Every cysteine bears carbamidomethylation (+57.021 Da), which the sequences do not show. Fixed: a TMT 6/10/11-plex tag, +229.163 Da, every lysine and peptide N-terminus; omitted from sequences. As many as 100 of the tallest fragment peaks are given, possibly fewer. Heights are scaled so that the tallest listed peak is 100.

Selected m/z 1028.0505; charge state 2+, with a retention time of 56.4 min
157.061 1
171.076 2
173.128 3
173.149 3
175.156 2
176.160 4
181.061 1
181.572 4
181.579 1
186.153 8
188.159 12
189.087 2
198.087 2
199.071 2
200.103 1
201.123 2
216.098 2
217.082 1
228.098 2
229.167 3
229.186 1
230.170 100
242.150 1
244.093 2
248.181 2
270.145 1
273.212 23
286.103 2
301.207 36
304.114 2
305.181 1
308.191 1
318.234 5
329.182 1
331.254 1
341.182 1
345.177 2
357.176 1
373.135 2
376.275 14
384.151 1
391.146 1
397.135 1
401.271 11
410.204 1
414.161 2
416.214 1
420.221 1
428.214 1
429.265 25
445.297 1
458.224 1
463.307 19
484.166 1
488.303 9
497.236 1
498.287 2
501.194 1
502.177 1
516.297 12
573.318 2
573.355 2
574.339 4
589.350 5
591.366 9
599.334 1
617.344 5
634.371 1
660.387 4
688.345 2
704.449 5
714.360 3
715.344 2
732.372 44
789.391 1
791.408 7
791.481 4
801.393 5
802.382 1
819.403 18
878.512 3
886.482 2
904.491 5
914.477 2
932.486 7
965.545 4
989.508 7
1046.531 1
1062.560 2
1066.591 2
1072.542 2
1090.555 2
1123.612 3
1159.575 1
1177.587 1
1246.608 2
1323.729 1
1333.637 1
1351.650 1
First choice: AQSTDSLGTSSSLQSK
Certainty: very high
Molecular formula: C79[13C]8H149N21[15N]2O33
Intensity explained: 83%
Bonds covered: 15 of 15
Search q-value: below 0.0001
Taxon: Mus musculus
Stretches of unproven order: none
What each peak is: 376.275 y1+ +K | 463.307 y2+ +S | 591.366 y3+ +Q | 704.449 y4+ +L | 791.481 y5+ +S | 878.512 y6+ +S | 965.545 y7+ +S | 1066.591 y8+ +T | 1123.612 y9+ +G | 1323.729 y11+ +SL | 301.207 b1+ +A | 429.265 b2+ +Q | 516.297 b3+ +S | 617.344 b4+ +T | 732.372 b5+ +D | 819.403 b6+ +S | 932.486 b7+ +L | 989.508 b8+ +G | 1090.555 b9+ +T | 1177.587 b10+ +S | 1351.650 b12+ +SS | 445.297 y2-H2O+ | 573.355 y3-H2O+ | 574.339 y3-NH3+ | 498.287 b3-H2O+ | 599.334 b4-H2O+ | 714.360 b5-H2O+ | 715.344 b5-NH3+ | 801.393 b6-H2O+ | 802.382 b6-NH3+ | 914.477 b7-H2O+ | 1072.542 b9-H2O+ | 1159.575 b10-H2O+ | 1246.608 b11-H2O+ | 1333.637 b12-H2O+ | 273.212 a1+ | 401.271 a2+ | 488.303 a3+ | 589.350 a4+ | 791.408 a6+ | 904.491 a7+ | 1062.560 a9+ | 171.076 int. ST-H2O | 173.128 int. SL-CO | 189.087 int. ST | 198.087 int. QS-H2O | 199.071 int. TD-H2O | 201.123 int. SL | 216.098 int. QS | 217.082 int. TD | 242.150 int. LQ | 286.103 int. STD-H2O | 304.114 int. STD | 329.182 int. SLQ | 391.146 int. STDS | 416.214 int. SSLQ | 230.170 cleaved tag

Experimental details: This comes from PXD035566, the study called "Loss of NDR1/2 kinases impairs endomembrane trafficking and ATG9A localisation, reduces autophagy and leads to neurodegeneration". Species of origin: Mus musculus. The sample: strain: C57BL/6J background; material: hippocampus; time: postnatal day 20; extract: total proteome (phospho-enrichment flow-through), high-pH reversed-phase fraction; tmt mix: 5 control and 5 Ndr1/2 double knockout hippocampi; fraction: high-pH fraction 4. Digested with trypsin. Instrument: Orbitrap Eclipse; fragmentation: HCD.